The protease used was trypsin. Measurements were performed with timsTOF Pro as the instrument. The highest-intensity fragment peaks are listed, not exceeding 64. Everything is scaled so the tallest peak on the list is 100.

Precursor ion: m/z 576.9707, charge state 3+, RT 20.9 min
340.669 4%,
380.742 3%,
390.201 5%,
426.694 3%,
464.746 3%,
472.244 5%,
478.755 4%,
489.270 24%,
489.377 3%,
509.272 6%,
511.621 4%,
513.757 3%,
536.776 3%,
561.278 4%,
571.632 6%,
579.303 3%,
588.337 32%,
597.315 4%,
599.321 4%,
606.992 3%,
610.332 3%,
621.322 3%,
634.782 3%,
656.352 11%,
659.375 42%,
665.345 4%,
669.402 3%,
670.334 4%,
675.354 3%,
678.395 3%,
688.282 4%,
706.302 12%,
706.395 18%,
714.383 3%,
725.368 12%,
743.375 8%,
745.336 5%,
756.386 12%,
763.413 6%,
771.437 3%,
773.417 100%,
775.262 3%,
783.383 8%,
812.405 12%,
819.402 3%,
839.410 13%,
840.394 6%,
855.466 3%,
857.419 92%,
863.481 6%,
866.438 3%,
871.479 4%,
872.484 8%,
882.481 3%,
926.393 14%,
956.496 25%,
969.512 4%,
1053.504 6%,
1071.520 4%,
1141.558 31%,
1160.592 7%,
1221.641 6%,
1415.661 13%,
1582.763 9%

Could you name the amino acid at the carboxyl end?
K (lysine).

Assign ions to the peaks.
y3 at 390.201 | y4-NH3 at 472.244 | b9 2+ at 478.755 | y4 at 489.270 | b5 at 509.272 | y5 at 588.337 | b6 at 656.352 | y6 at 659.375 | b7-H2O at 725.368 | b7 at 743.375 | y7-NH3 at 756.386 | y7 at 773.417 | b15-NH3 2+ at 783.383 | b8-H2O at 839.410 | b8-NH3 at 840.394 | y8-NH3 at 855.466 | b8 at 857.419 | y8 at 872.484 | b9 at 956.496 | y9-NH3 at 969.512 | b10-NH3 at 1053.504 | b11 at 1141.558 | y13-NH3 at 1415.661 | b15 at 1582.763

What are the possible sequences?
#1 KPAPDFSNVNAVVNEK, secure